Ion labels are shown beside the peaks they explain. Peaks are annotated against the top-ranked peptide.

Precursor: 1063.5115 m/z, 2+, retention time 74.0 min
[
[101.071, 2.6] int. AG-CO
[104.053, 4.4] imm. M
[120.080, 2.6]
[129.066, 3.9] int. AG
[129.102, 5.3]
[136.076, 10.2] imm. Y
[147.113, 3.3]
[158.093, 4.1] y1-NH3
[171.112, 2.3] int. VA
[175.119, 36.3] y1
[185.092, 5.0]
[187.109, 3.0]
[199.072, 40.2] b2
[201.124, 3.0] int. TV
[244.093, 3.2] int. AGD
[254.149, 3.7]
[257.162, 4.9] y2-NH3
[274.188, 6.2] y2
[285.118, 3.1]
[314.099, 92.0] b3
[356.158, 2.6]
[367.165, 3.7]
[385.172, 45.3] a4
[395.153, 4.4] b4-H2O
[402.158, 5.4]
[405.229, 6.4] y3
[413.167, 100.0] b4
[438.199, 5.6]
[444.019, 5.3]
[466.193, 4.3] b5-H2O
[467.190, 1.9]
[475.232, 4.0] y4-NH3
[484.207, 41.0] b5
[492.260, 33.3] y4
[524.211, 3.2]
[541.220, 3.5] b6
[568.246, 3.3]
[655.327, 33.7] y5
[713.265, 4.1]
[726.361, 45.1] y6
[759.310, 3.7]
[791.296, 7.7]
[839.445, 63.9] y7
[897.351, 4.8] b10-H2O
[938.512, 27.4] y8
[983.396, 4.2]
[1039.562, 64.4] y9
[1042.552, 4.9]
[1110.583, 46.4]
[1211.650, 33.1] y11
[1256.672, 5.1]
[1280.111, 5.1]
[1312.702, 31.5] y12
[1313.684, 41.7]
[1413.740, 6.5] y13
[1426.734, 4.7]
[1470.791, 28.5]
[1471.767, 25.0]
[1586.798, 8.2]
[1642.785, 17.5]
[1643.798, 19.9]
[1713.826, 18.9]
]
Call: TN(-nh3)DVAGDGTTTATVLAYSMVR
Probability correct: 0.75
Lower-ranked matches: none

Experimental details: Conditions of this sample: material: cell pellet. Proteins were digested with trypsin. Recorded on Q Exactive.